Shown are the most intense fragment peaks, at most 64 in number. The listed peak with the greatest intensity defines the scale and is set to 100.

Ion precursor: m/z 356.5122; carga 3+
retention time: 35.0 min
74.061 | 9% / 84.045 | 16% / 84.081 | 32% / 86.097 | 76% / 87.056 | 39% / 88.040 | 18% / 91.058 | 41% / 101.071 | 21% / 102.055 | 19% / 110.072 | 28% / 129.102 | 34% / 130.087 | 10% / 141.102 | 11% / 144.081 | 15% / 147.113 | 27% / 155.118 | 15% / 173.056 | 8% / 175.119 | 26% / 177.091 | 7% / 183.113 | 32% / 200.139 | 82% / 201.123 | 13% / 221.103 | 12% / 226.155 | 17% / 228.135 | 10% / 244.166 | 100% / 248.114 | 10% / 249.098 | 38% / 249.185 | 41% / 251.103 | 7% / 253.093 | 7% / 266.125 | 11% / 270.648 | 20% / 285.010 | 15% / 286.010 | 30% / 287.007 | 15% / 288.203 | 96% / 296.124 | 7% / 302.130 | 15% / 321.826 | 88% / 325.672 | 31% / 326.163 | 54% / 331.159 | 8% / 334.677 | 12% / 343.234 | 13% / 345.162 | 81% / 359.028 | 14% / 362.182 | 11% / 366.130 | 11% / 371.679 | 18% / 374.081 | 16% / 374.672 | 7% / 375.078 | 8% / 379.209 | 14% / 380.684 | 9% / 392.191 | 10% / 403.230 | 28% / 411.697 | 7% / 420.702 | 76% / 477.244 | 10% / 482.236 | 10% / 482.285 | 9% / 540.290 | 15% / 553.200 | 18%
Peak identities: y1 (175.12), y2 (288.20), y3 (403.23), y4 (540.29), y4^2 (270.65), y5^2 (334.68), y6^2 (392.19), y7^2 (420.70), y8^2 (477.24), b2 (228.14), y5-H2O^2 (325.67), y5-NH3^2 (326.16), y7-H2O^2 (411.70), a1 (87.06), a2 (200.14), imm Q-NH3 (84.05), imm L/I (86.10), imm D (88.04), imm Q (101.07), imm H (110.07)
Suggested sequence: NLGDQHDIR 0.99
Modifications: none | Elemental formula: C43H70N16O16 | Mass error: -0.7 ppm | Bond coverage: 8 of 8 | Protein: Splicing factor 3B subunit 3 (Sf3b3, Q9W0M7) | Residues: 260-268 | Species: Drosophila melanogaster | Neutral mass: 1066.515 Da

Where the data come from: Taxonomy: Drosophila melanogaster. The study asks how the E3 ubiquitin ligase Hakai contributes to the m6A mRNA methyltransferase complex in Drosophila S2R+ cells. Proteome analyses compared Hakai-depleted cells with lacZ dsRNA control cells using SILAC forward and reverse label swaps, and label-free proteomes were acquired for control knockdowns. Recorded for this sample: strain: S2R+; material: cells; genotype: control knockdown (lacZ dsRNA). The protein sample was treated with trypsin for digestion. How were the spectra acquired? On Q Exactive Plus, using HCD.